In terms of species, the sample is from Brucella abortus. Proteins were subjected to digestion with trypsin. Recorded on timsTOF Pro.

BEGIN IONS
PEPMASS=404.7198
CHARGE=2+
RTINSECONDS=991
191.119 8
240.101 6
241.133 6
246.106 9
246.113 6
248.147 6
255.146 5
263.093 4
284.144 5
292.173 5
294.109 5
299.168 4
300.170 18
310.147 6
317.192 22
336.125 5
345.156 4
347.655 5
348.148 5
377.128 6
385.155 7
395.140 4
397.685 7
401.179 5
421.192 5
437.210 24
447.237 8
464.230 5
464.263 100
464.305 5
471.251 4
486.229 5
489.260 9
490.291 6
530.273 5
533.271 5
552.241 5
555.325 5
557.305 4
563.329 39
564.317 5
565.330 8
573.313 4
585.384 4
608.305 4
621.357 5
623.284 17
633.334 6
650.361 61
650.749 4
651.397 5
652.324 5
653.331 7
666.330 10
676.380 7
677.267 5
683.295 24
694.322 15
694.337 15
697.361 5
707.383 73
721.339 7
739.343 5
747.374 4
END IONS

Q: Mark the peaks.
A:
* 246.11 = b3
* 300.17 = y3-NH3
* 317.19 = y3
* 447.24 = y4-NH3
* 464.26 = y4
* 563.33 = y5
* 633.33 = y6-NH3
* 650.36 = y6
* 707.38 = y7

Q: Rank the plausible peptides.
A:
- TGSVFAAR - firm

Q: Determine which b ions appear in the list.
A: b3.

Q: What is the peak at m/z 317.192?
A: The signal at m/z 317.192 is annotated y3: the last 3 residues (AAR), charge 1+.